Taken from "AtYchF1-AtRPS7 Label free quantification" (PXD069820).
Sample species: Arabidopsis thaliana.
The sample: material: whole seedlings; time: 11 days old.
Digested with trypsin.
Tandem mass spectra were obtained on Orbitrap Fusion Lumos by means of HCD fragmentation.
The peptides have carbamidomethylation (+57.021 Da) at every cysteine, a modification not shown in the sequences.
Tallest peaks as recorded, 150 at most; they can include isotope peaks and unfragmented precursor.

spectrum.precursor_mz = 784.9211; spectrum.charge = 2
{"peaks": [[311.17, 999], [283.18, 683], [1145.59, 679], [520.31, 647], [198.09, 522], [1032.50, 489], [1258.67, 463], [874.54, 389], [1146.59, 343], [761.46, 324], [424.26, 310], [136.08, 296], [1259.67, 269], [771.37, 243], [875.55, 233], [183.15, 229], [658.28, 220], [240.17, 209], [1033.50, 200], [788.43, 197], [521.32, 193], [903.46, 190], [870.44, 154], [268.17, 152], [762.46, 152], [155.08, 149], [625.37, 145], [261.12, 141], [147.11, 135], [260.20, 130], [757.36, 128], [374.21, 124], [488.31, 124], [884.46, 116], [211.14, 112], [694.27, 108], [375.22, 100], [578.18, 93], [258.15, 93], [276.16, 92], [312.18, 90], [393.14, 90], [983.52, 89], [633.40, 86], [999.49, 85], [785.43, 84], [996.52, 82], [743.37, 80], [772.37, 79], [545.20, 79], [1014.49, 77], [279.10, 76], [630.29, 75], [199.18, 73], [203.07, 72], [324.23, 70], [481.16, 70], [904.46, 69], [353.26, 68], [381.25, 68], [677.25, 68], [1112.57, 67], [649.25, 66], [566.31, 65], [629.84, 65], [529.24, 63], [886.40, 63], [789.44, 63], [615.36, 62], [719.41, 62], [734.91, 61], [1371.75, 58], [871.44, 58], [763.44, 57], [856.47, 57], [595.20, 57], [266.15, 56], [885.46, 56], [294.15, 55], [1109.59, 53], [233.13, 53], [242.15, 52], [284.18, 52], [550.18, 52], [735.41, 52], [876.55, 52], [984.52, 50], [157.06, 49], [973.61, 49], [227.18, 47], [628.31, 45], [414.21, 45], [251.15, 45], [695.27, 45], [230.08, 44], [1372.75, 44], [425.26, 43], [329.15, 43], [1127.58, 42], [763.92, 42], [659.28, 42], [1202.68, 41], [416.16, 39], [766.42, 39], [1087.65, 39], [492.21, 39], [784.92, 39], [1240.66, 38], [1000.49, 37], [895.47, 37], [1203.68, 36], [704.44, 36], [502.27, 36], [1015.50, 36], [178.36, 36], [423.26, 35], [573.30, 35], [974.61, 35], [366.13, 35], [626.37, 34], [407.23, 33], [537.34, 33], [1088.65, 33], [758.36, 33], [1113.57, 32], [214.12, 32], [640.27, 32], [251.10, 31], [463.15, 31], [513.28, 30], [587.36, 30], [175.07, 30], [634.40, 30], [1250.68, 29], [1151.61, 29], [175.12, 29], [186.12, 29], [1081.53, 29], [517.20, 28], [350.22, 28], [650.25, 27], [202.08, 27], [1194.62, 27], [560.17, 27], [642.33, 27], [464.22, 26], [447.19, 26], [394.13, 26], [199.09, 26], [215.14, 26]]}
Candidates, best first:
#1 (+43.01)-GPILLEDYHLVEK, probability 0.80
Annotated peaks: 147.11 [y1], 276.16 [y2], 375.22 [y3], 488.31 [y4], 625.37 [y5], 788.43 [y6], 903.46 [y7], 1032.50 [y8], 1145.59 [y9], 573.30 [y9++], 1258.67 [y10], 629.84 [y10++], 1371.75 [y11], 734.91 [y12++], 198.09 [b2], 311.17 [b3], 424.26 [b4], 537.34 [b5], 1081.53 [b9], 1194.62 [b10], 258.15 [y2-H2O], 1014.49 [y8-H2O], 1127.58 [y9-H2O], 1240.66 [y10-H2O], 283.18 [a3], 784.92 [prec++], 183.15 [int(PI-CO)], 199.18 [int(IL-CO)], 211.14 [int(PI)], 227.18 [int(IL)], 251.10 [int(DY-CO)], 251.15 [int(HL)], 279.10 [int(DY)], 324.23 [int(PIL)], 350.22 [int(HLV)], 414.21 [int(YHL)], 416.16 [int(DYH)], 513.28 [int(YHLV)], 529.24 [int(DYHL)], 545.20 [int(EDYH)], 136.08 [imm(Y)], 199.09 [b2 13C], 284.18 [a3 13C], 312.18 [b3 13C], 425.26 [b4 13C], 626.37 [y5 13C], 735.41 [y12++ 13C], 789.44 [y6 13C], 904.46 [y7 13C], 1015.50 [y8-H2O 13C], 1033.50 [y8 13C], 1146.59 [y9 13C], 1259.67 [y10 13C], 1372.75 [y11 13C]